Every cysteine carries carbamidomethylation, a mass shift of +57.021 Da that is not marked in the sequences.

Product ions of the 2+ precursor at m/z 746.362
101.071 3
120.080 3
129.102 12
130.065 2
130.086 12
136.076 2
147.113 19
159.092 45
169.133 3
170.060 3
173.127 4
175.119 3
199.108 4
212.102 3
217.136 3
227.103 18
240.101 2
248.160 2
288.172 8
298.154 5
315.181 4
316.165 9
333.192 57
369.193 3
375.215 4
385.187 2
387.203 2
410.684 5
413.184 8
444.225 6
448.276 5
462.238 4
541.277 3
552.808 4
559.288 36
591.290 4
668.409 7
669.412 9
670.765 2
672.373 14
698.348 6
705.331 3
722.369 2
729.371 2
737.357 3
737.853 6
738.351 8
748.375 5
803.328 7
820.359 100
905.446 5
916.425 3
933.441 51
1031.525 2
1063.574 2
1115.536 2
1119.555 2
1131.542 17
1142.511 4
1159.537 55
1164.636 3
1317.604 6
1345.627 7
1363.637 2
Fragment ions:
mz,ion
147.113,y1
333.192,y2
559.288,y4
672.373,y5
375.215,b3
591.290,b5
705.331,b6
820.359,b7
410.684,b7 2+
933.441,b8
1159.537,b10
1345.627,b11
129.102,y1-H2O
130.086,y1-NH3
315.181,y2-H2O
316.165,y2-NH3
444.225,y3-H2O
541.277,y4-H2O
1317.604,y11-H2O
803.328,b7-NH3
916.425,b8-NH3
1142.511,b10-NH3
905.446,a8
1131.542,a10
737.357,prec-H2O 2+
737.853,prec-NH3 2+
199.108,int(PE-CO)
227.103,int(PE)
413.184,int(PEW)
120.080,imm. F
159.092,imm. W
738.351,prec-NH3 2+ 13C
Putative IDs: {"RFASENDLPEWK": "99%"}
Mods: none
Explained intensity: 83%
Bonds covered: 7 of 11
From protein: Ran-specific GTPase-activating protein (RANBP1, P43487)
Organism: Homo sapiens
Precursor neutral mass: 1490.709 Da
Termini: one end was not made by the enzyme

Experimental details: The sample was taken from Homo sapiens. The sample: material: sperm; extract: acid-extracted protamines, gel bands of protamine 1 and 2. The protease here was trypsin. What were the spectra measured on? Orbitrap Fusion Lumos.